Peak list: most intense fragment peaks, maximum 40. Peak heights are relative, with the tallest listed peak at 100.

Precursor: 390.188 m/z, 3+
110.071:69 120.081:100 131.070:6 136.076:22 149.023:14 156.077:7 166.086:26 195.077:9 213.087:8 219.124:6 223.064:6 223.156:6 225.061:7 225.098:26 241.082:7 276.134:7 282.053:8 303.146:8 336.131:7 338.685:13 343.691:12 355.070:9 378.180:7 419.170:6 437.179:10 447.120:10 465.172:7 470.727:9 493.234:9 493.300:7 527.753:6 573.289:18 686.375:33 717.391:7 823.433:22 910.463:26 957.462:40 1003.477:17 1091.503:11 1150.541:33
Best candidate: EESHLNRHF
P(correct): 99%
Molecular formula: C50H73N17O16 | From protein: Globoside alpha-1,3-N-acetylgalactosaminyltransferase 1 (GBGT1, Q8N5D6) | Protein positions: 297-305 | Organism: Homo sapiens | Observed mass: 1167.542 Da
Ion assignments:
110.071 Imm-H
120.081 Imm-F
166.086 y1
225.098 int SH
241.082 b2-H2O
303.146 y2
343.691 y5++
465.172 b4-H2O
493.234 b8-H2O++
573.289 y4
686.375 y5
823.433 y6
910.463 y7
1003.477 b8

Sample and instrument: The sample under study is from Homo sapiens. Protease: none. The instrument in this experiment was Orbitrap Ascend.